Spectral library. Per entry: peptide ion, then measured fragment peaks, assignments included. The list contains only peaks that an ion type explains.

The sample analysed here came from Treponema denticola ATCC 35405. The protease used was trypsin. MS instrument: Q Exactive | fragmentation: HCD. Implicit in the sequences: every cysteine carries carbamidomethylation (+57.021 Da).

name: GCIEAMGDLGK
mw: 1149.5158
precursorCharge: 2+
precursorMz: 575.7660
moz: [129.102, 130.086, 133.043, 147.113, 173.093, 175.090, 183.077, 186.124, 189.069, 190.064, 201.087, 201.124, 203.085, 204.134, 215.138, 218.060, 229.119, 243.134, 246.127, 274.122, 286.139, 304.096, 314.171, 317.218, 331.144, 375.133, 417.181, 432.245, 474.204, 489.267, 602.297, 620.308, 673.331, 691.345, 802.378, 820.388, 933.471]
intensity: [418, 85, 59, 164, 16, 43, 14, 135, 17, 250, 92, 39, 69, 410, 93, 999, 15, 161, 117, 14, 19, 291, 132, 439, 54, 117, 19, 84, 36, 281, 14, 237, 14, 316, 101, 260, 105]
assignment: ["y1-H2O", "y1-NH3", "immonium C(cam)", "y1", "int EA-CO", "int AM-CO", "int EA-H2O", "y2-H2O", "int MG", "a2", "int EA", "int DL-CO", "int AM", "y2", "int IE-CO", "b2", "int DL", "int IE", "int CI-CO", "int CI", "int GDL", "int MGD", "int IEA", "y3", "b3", "int AMGD", "int MGDL", "y4", "int CIEA", "y5", "y6-H2O", "y6", "y7-H2O", "y7", "y8-H2O", "y8", "y9"]
Confidence in the match: near certain, 99%

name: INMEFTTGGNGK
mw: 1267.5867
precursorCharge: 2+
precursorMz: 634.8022
moz: [120.081, 129.102, 130.086, 141.066, 147.113, 159.076, 175.106, 185.092, 200.140, 203.103, 204.134, 211.107, 218.097, 221.128, 228.135, 246.091, 249.123, 261.091, 301.148, 318.178, 332.161, 342.145, 350.171, 375.134, 375.201, 415.194, 432.220, 516.244, 533.269, 617.289, 781.385, 892.414, 910.425, 1041.477]
intensity: [999, 568, 435, 66, 349, 84, 171, 259, 137, 152, 132, 147, 58, 110, 621, 97, 95, 115, 68, 118, 299, 74, 59, 81, 157, 92, 272, 100, 255, 91, 234, 75, 113, 102]
assignment: ["immonium F", "y1-H2O", "y1-NH3", "int TG-H2O", "y1", "int TG", "int TT-CO", "int TT-H2O", "a2", "int TT", "y2", "b2-NH3", "int NM-CO", "int FT-CO", "b2", "int NM", "int FT", "int ME", "y3-NH3", "y3", "int FTT-H2O", "b3-NH3", "int FTT", "int NME", "y4", "y5-NH3", "y5", "y6-NH3", "y6", "y7-NH3", "y8", "y9-H2O", "y9", "y10"]
Confidence in the match: near certain, 99%

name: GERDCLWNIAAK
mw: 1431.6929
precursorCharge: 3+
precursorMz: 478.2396
moz: [129.102, 130.087, 133.043, 147.113, 159.077, 159.092, 187.071, 200.140, 218.151, 289.188, 299.171, 402.271, 458.200, 516.316, 590.234, 618.230, 702.394, 703.320, 731.313]
intensity: [999, 507, 76, 855, 396, 888, 180, 395, 222, 309, 220, 111, 191, 181, 234, 315, 116, 423, 200]
assignment: ["y1-H2O", "y1-NH3", "immonium C(cam)", "y1", "a2", "immonium W", "b2", "y2-H2O", "y2", "y3", "int NIA", "y4", "b4", "y5", "a5", "b5", "y6", "a6", "b6"]
Confidence in the match: near certain, 99%